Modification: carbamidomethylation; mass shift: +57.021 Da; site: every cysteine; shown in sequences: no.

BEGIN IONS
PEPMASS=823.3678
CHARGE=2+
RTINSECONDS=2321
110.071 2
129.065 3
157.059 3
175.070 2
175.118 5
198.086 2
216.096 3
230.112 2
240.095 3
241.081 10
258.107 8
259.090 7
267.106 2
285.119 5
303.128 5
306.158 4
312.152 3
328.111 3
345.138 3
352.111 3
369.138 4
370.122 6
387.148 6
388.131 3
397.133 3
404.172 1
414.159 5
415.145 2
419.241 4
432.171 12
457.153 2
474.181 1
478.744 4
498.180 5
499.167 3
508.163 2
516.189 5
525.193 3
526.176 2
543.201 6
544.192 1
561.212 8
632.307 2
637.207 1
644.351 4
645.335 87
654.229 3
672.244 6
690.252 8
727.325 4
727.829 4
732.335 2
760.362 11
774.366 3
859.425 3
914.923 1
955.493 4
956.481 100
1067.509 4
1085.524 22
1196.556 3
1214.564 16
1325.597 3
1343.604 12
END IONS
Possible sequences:
1) SSQEEEPVDPQ[Deamidated]LMR | secure, 99%
Elemental formula: C67H108N18O28S | Calculated mass: 1644.7301 Da | Precursor mass error: -5.5 ppm | Bonds covered: 11 of 13 | Measured neutral mass: 1644.721 Da | Residues whose order the peaks leave open: P10-Q11
Peak identities: 157.059 b2-H2O | 175.070 b2 | 175.118 y1 | 198.086 SQ-H2O internal | 216.096 SQ internal | 230.112 QE-CO internal | 240.095 QE-H2O internal | 241.081 EE-H2O internal | 258.107 QE internal | 259.090 EE internal | 285.119 b3-H2O | 303.128 b3 | 306.158 y2 | 312.152 PVD internal | 345.138 SQE internal | 369.138 QEE-H2O internal | 370.122 EEE-H2O internal | 387.148 QEE internal | 388.131 EEE internal | 404.172 a4 | 414.159 b4-H2O | 415.145 b4-NH3 | 419.241 y3 | 432.171 b4 | 474.181 SQEE internal | 478.744 y8++ | 516.189 QEEE internal | 543.201 b5-H2O | 561.212 b5 | 645.335 y5 | 672.244 b6-H2O | 690.252 b6 | 727.325 y12-H2O++ | 727.829 y12-NH3++ | 760.362 y6 | 859.425 y7 | 956.481 y8 | 1067.509 y9-H2O | 1085.524 y9 | 1196.556 y10-H2O | 1214.564 y10 | 1325.597 y11-H2O | 1343.604 y11

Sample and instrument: This one is from Homo sapiens. Proteins were digested with trypsin. Method used for fragmentation: HCD.